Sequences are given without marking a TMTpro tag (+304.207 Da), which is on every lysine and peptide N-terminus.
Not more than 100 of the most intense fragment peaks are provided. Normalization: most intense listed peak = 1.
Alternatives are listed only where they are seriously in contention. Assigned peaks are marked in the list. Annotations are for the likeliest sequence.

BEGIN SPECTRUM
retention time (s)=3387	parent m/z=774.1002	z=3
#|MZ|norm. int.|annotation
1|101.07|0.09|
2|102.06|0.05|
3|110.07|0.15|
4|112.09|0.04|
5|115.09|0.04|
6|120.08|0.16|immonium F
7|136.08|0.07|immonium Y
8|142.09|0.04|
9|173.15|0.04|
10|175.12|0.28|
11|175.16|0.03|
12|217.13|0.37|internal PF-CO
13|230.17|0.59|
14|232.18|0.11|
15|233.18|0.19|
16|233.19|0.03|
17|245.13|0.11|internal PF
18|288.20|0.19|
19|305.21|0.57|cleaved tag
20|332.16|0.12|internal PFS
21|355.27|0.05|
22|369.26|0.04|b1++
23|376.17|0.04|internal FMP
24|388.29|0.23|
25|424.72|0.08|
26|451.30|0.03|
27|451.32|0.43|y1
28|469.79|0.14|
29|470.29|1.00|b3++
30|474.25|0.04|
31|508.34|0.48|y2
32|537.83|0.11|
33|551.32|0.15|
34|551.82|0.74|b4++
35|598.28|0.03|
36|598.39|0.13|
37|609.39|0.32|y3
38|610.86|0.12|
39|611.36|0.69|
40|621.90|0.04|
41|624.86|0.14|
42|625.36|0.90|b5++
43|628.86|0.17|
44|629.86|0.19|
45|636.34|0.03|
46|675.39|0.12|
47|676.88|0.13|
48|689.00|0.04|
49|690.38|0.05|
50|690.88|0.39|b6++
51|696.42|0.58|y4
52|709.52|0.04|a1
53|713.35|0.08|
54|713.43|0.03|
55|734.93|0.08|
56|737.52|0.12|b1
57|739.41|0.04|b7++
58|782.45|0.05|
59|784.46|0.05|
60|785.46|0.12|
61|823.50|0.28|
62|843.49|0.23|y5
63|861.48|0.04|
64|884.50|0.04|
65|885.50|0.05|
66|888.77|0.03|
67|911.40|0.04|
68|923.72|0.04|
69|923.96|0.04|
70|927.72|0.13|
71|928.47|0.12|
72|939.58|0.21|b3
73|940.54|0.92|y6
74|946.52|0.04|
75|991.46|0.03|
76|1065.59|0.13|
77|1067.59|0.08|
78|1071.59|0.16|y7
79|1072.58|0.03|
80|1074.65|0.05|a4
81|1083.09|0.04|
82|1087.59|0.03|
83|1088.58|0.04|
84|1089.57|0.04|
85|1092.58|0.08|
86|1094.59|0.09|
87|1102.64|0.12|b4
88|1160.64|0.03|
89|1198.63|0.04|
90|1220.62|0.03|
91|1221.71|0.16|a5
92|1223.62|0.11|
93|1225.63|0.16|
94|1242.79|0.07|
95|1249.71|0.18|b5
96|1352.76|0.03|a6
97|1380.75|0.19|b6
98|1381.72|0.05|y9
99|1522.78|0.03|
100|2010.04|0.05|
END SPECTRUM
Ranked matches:
1. KSDYFMPFSTGK 0.99
Modifications: only the fixed ones
Molecular formula: C89[13C]21H169N17[15N]6O28S
Calculated monoisotopic mass: 2319.2755 Da
Mass error: +1.4 ppm
Cleavages seen: 10 of 11
Observed mass: 2319.279 Da

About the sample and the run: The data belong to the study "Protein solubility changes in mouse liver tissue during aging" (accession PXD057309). Sample organism: Mus musculus. The sample: run type: fraction series; material: liver; fraction: 15. Digestion protease: trypsin. Fragmentation by HCD; spectra measured on Orbitrap Exploris 480.